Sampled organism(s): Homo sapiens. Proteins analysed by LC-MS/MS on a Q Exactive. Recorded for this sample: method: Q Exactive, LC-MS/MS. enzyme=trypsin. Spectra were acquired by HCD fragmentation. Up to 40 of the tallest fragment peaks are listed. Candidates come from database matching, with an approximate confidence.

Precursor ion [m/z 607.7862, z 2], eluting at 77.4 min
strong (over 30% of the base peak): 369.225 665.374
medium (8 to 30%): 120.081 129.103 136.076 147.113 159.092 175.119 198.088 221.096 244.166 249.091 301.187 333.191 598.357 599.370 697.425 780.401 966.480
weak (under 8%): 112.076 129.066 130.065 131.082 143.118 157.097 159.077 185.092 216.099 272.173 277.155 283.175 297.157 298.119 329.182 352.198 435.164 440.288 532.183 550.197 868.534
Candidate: M(ox)TWDPAQPPR (0.99)
PTMs: oxidation on M1
Mass error: +2.3 ppm
Neutral mass: 1213.558 Da
Order taken from the database: M1-T2, P5-Q7
Labelled peaks: 159.092 [imm. W], 175.119 [y1], 185.092 [b2-CH4SO], 221.096 [a2], 249.091 [b2], 272.173 [y2], 297.157 [int(PAQ)], 333.191 [y6++], 352.198 [y3-NH3], 369.225 [y3], 532.183 [b4-H2O], 550.197 [b4], 665.374 [y6], 780.401 [y7], 966.480 [y8]